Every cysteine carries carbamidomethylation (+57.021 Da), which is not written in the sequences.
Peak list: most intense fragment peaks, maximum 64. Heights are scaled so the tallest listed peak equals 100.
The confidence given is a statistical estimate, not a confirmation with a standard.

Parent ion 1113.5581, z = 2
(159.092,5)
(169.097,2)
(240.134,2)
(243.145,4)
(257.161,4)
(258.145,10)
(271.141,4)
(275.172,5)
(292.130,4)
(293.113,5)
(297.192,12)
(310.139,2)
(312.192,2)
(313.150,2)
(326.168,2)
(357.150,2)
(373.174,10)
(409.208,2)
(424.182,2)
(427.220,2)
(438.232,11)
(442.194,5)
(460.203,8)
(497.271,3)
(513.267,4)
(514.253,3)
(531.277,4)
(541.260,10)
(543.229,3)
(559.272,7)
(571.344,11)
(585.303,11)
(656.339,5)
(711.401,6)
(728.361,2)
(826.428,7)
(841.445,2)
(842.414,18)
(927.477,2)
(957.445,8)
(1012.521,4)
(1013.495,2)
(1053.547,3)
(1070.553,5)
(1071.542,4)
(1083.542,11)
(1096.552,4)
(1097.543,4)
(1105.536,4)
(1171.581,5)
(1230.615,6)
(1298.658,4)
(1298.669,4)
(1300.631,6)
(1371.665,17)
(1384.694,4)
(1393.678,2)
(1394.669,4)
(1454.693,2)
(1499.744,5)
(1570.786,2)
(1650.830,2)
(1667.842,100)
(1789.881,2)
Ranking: {"SGLDSVPAKAETIDWAFYQK": "firm"}
PTMs: none
Error: +0.5 ppm
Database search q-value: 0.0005
Protein match: ATP synthase subunit d, mitochondrial (NEMVEDRAFT_v1g191692, A7SNG9)
Protein positions: 40-59
Protein's organism: Nematostella vectensis
Residues whose order the peaks leave open: S1-L3, P7-A8, T12-I13, Q19-K20
Fragment annotation: imm. W at 159.092, internal PA at 169.097, b3-H2O at 240.134, y2-H2O at 257.161, b3 at 258.145, y2 at 275.172, internal YQ at 292.130, internal PAK at 297.192, b4 at 373.174, y3 at 438.232, b5-H2O at 442.194, b5 at 460.203, internal PAKAE at 497.271, a6 at 531.277, b6-H2O at 541.260, b6 at 559.272, y4 at 585.303, y5 at 656.339, y6 at 842.414, y16^2+ at 927.477, y7 at 957.445, y9 at 1171.581, y10 at 1300.631, y11 at 1371.665, b14 at 1384.694, y12 at 1499.744, b15 at 1570.786, y14-NH3 at 1650.830, y14 at 1667.842

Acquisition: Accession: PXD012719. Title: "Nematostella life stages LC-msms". Sample source (organism): Nematostella vectensis. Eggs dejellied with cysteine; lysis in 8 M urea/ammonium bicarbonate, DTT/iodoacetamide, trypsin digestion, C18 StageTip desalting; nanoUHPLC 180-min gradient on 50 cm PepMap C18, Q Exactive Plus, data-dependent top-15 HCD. Proteolysis was carried out with trypsin. Fragment peaks have been charge-reduced to 1+ wherever their charge could be determined.